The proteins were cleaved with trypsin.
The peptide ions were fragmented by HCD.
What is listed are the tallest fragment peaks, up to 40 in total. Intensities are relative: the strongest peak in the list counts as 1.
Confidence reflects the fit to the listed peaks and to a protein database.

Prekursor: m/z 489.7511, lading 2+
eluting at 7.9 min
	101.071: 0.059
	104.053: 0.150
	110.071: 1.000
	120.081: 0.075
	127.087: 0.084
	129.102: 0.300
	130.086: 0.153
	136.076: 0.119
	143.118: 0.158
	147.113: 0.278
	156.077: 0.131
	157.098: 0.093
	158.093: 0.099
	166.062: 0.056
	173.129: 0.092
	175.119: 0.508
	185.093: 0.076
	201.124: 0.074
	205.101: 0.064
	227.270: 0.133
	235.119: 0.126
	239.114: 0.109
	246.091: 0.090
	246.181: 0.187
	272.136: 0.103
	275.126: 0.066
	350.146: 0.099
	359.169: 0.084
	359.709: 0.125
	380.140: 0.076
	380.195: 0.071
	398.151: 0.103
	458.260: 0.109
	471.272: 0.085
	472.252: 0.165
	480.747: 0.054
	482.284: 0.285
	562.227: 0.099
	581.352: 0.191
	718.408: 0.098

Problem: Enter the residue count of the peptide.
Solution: 8 residues in total.

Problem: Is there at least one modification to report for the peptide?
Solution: No modifications to list.

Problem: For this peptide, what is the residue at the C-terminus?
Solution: It is arginine (R).

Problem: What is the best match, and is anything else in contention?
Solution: EMHVGHLR
Assignment confidence: confident, 99%
Could also be: none

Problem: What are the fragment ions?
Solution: {"imm M": 104.053, "imm H": 110.071, "int(VG-CO)": 129.102, "int(VG)": 157.098, "y1-NH3+": 158.093, "y1+": 175.119, "y6++": 359.709, "b3-H2O+": 380.140, "b3+": 398.151, "parent-H2O++": 480.747, "y4+": 482.284, "y5+": 581.352, "y6+": 718.408}